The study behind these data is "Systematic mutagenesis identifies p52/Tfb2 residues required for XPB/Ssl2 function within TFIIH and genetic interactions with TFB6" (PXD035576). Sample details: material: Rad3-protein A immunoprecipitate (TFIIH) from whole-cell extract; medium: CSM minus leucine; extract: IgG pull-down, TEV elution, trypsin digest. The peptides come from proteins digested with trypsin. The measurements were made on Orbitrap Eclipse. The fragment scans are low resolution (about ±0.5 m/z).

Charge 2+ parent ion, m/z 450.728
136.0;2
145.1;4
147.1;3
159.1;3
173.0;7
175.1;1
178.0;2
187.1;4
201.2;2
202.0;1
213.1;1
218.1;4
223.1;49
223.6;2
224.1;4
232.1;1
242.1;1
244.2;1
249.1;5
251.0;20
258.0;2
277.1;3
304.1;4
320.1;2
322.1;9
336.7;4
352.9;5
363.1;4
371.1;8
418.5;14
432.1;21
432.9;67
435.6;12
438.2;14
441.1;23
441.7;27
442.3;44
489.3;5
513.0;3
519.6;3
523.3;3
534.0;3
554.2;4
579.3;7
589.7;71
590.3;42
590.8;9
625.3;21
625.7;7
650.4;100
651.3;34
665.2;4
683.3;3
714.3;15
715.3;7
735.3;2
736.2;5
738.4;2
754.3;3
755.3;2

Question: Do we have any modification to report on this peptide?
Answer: Yes, modified as follows: oxidation on M4.

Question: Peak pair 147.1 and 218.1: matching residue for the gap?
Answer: The residue matching the gap of 71.0 is alanine (A), residue mass 71.0.

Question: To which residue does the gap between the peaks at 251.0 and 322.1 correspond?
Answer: Delta = 71.1; match: alanine (A) (residue mass 71.0).

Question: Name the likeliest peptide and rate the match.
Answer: {"SYAM(+15.99)TLAK": "95%"}

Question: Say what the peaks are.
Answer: 136.0 = Y immonium | 147.1 = y1 | 218.1 = y2 | 223.1 = a2 | 251.0 = b2 | 304.1 = b3-H2O | 322.1 = b3 | 441.7 = prec-H2O²⁺ | 579.3 = y5 | 650.4 = y6 | 651.3 = y6 M+1 | 683.3 = b6 | 754.3 = b7